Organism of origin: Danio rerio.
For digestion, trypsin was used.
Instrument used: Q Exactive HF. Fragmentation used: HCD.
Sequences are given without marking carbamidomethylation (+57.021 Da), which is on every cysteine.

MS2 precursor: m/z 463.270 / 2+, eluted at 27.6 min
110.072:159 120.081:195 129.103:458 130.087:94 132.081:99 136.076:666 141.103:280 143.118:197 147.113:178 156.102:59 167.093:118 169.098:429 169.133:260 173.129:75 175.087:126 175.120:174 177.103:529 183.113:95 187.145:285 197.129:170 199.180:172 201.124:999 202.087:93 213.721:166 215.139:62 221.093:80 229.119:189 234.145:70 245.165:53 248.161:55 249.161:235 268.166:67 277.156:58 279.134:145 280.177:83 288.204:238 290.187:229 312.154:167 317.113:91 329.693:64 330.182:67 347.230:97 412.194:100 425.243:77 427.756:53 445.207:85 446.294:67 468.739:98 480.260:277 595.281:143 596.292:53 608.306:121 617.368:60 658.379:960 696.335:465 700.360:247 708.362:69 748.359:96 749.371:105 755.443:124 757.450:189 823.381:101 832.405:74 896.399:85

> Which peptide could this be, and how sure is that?
APVPDVLSK 0.99

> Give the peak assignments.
[(129.103, "y(1)-H2O"), (130.087, "y(1)-NH3"), (141.103, "a(2)"), (147.113, "y(1)"), (169.098, "b(2)"), (215.139, "y(4)-NH3++"), (234.145, "y(2)"), (268.166, "b(3)"), (312.154, "int(VPD)"), (329.693, "y(6)++"), (347.230, "y(3)"), (425.243, "int(PDVL)"), (427.756, "y(8)++"), (446.294, "y(4)"), (658.379, "y(6)"), (757.450, "y(7)")]

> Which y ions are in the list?
y1, y2, y3, y4, y6, y7 and y8.

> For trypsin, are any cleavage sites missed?
No missed cleavages.